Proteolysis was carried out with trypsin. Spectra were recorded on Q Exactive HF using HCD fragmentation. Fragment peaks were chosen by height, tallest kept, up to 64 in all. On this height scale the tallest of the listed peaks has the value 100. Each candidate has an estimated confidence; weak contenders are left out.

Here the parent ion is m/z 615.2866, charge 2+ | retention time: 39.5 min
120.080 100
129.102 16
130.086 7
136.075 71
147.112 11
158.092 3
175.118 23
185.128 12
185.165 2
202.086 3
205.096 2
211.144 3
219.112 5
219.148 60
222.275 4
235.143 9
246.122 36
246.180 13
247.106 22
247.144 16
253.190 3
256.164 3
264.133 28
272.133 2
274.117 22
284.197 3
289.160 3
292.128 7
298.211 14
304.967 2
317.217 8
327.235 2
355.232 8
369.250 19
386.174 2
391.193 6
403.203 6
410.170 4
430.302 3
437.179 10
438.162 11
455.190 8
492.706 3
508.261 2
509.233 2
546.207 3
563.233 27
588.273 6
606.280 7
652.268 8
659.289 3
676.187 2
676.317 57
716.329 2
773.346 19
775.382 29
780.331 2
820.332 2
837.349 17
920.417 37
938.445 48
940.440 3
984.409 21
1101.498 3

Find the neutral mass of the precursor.
1228.559 Da, obtained as 2 × (m/z − 1.00728).

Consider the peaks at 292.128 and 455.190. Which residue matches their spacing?
Difference 163.062, in line with tyrosine (Y) (residue mass 163.063).

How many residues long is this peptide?
The peptide is 9 residues long.

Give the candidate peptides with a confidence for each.
QYYVLC[Carbamidomethyl]NNR [0.99]

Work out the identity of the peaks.
136.075 immonium Y; 158.092 y1-NH3; 175.118 y1; 264.133 a2; 272.133 y2-NH3; 274.117 b2-H2O; 289.160 y2; 292.128 b2; 386.174 y3-NH3; 403.203 y3; 437.179 b3-H2O; 438.162 b3-NH3; 455.190 b3; 546.207 y4-NH3; 563.233 y4; 606.280 precursor-H2O++; 659.289 y5-NH3; 676.317 y5; 775.382 y6; 938.445 y7; 1101.498 y8

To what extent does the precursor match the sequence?
From the calculated m/z, 615.2902, an error of -5.9 ppm follows.

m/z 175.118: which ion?
m/z 175.118 is labelled y1, which refers to the last residue (R), charge 1+.